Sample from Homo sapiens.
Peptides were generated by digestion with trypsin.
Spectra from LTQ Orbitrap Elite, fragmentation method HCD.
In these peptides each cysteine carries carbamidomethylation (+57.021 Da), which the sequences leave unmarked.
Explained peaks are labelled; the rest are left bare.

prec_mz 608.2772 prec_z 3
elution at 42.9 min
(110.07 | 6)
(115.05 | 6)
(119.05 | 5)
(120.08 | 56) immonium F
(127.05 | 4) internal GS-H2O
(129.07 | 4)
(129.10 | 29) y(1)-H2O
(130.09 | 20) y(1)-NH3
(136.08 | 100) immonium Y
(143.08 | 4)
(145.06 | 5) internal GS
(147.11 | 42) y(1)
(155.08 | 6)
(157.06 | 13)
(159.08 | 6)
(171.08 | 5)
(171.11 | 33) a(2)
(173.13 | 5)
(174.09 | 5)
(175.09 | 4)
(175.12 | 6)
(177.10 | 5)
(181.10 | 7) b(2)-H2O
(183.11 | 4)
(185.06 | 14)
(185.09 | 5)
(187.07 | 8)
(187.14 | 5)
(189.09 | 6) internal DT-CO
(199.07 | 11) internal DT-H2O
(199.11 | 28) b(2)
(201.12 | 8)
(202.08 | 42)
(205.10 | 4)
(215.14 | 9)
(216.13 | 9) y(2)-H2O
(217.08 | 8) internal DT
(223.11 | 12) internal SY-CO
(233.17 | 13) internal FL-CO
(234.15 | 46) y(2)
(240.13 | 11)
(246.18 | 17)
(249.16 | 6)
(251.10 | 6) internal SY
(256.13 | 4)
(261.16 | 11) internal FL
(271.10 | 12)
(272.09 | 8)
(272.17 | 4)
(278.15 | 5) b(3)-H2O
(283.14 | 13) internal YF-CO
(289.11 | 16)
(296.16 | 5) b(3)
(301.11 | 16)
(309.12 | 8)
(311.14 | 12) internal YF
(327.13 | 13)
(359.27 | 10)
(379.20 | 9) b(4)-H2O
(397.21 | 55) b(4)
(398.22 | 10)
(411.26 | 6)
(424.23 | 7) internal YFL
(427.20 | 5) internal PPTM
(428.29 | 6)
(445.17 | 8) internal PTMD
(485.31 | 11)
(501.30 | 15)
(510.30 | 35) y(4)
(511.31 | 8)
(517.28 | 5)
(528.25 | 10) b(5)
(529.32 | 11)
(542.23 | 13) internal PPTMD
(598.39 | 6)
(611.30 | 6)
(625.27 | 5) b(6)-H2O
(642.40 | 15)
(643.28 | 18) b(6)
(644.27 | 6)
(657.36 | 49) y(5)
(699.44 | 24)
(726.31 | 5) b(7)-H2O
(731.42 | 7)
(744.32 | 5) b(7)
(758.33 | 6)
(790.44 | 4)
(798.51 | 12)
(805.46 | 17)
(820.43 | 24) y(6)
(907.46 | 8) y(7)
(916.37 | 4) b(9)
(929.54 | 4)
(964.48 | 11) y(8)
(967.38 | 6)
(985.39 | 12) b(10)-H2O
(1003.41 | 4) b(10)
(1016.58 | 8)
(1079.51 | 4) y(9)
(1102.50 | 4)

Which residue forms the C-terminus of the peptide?
Lysine (K).

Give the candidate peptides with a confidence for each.
#1 TPPTMDTDGSYFLYSK, 0.98

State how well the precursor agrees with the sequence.
Taking 608.2783 as the calculated m/z, the error equals -1.8 ppm.

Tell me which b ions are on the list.
b2, b3, b4, b5, b6, b7, b9 and b10.

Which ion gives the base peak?
m/z 136.08 represents immonium Y, namely the immonium ion of tyrosine.